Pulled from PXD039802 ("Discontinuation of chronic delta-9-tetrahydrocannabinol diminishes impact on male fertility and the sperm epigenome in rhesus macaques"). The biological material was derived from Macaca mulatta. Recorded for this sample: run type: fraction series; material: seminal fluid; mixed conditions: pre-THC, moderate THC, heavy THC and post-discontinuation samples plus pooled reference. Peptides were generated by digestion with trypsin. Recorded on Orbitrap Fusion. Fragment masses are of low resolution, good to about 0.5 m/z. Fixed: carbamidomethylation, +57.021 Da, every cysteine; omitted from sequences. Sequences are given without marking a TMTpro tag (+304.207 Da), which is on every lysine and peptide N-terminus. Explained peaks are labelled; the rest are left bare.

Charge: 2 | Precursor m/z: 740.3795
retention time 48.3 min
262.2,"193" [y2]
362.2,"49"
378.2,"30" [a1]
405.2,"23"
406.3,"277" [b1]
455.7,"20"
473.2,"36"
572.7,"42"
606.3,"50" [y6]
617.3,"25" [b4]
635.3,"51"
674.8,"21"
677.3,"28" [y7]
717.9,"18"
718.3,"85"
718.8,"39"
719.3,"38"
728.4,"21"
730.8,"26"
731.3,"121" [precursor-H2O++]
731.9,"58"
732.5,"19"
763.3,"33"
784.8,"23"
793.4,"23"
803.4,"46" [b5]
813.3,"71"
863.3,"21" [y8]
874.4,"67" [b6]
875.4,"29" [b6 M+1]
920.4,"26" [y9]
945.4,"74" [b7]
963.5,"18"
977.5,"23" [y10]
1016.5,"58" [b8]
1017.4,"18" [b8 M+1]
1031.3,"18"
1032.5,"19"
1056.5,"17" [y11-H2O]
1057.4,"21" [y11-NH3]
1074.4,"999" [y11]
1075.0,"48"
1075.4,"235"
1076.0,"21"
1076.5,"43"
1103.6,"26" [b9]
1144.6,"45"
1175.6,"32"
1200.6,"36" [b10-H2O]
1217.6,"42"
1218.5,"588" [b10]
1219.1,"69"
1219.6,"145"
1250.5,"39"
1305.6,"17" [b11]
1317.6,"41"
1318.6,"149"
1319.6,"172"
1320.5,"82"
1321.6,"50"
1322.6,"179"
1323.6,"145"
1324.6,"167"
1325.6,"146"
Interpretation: TPGGWAAASDSR (confident, 99%)
Calculated mass: 1478.7438 Da
Intensity explained: 52%
Backbone bonds with an ion: 11 of 11
Measured neutral mass: 1478.744 Da
Peptide ends: one end was not made by the enzyme
Order not fixed by the main ion series: none